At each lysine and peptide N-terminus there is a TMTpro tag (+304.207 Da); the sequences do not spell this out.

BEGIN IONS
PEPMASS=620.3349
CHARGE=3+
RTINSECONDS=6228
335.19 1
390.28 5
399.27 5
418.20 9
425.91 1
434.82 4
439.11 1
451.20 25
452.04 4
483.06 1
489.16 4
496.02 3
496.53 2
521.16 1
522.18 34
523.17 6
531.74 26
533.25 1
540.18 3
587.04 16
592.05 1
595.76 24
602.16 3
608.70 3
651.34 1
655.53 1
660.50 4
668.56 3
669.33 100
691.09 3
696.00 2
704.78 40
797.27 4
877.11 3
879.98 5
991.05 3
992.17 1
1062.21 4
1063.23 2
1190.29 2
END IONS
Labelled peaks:
669.33 → y(3) or b(8)²⁺
704.78 → b(9)²⁺
522.18 → y(2)
531.74 → b(6)²⁺
451.20 → y(1)
595.76 → b(7)²⁺
587.04 → b(7)-H2O²⁺ or b(7)-NH3²⁺
523.17 → y(2) 13C
399.27 → y(4)²⁺
434.82 → y(5)²⁺
1062.21 → b(6)
452.04 → y(1) 13C
797.27 → y(4)
691.09 → b(3)
496.02 → b(5)²⁺
877.11 → b(4)
1190.29 → b(7)
1063.23 → b(6) 13C
Sequence: EQEWNAQFAK 99%
Modifications: only the fixed ones | Chemical formula: C72[13C]14H129N17[15N]4O24 | Calculated mass: 1857.9870 Da | Precursor error: -2.2 ppm | Share of listed intensity explained: 83% | Backbone bonds with an ion: 7 of 9 | Precursor neutral mass: 1857.983 Da | Order not shown by the fragments: E1-E3

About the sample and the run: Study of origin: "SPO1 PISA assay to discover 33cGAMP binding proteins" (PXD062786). The sample is from Bacillus phage SPO1. Sample details: material: phage-infected cell lysate; extract: soluble protein after heat treatment (PISA); multiplexed conditions: buffer control, 3′3′-cGAMP 200 µM, 3′3′-cGG 200 µM; heat gradient 48–58 °C. Protein cleavage by trypsin. Mass spectrometer Orbitrap Eclipse, fragmentation CID. Fragment masses are of low resolution, good to about 0.5 m/z.